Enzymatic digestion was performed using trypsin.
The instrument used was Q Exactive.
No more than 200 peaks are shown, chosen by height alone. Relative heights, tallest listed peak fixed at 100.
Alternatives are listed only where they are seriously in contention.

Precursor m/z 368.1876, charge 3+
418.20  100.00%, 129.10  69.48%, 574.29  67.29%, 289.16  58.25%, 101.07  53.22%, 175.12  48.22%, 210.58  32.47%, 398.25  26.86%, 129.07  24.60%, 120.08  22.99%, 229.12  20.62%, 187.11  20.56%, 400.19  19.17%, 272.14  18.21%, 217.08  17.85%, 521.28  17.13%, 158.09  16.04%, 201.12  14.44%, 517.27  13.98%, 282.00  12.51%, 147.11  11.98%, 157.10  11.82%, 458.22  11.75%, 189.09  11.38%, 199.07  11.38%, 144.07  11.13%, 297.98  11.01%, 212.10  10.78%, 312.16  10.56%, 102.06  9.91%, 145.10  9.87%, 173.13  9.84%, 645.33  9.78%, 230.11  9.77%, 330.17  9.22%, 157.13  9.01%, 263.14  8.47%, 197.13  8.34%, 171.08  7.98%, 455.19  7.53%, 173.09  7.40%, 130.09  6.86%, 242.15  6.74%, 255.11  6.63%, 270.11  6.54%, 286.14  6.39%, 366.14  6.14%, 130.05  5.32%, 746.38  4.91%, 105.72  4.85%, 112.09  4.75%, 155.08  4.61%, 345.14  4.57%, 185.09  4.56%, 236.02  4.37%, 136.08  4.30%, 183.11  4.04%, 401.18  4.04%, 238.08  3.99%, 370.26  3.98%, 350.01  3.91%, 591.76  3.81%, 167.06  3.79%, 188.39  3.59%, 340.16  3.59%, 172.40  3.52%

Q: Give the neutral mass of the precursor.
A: 1101.541 Da, from (m/z − 1.00728) × 3.

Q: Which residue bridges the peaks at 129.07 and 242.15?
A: The interval measures 113.08 and matches leucine or isoleucine (L/I), residue mass 113.08.

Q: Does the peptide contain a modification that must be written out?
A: No reportable modification.

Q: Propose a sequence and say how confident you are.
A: GALDTAGVENR
Est. probability: 99%

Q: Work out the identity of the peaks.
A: a2 = 101.07, E immonium = 102.06, R-NH3 immonium = 112.09, b2 = 129.07, internal GV-CO = 129.10, internal TA-CO = 145.10, internal TA-H2O = 155.08, internal GV = 157.10, y1-NH3 = 158.09, internal TA = 173.09, y1 = 175.12, internal DT-CO = 189.09, internal DT-H2O = 199.07, internal LD-CO = 201.12, internal TAG-H2O = 212.10, internal DT = 217.08, internal LD = 229.12, internal TAG = 230.11, b3 = 242.15, y2-NH3 = 272.14, internal GVE = 286.14, y2 = 289.16, internal LDT-H2O = 312.16, internal LDT = 330.17, internal DTAG = 345.14, y3-H2O = 400.19, y3-NH3 = 401.18, y3 = 418.20, b5 = 458.22, y4 = 517.27, y5 = 574.29, y6 = 645.33, y7 = 746.38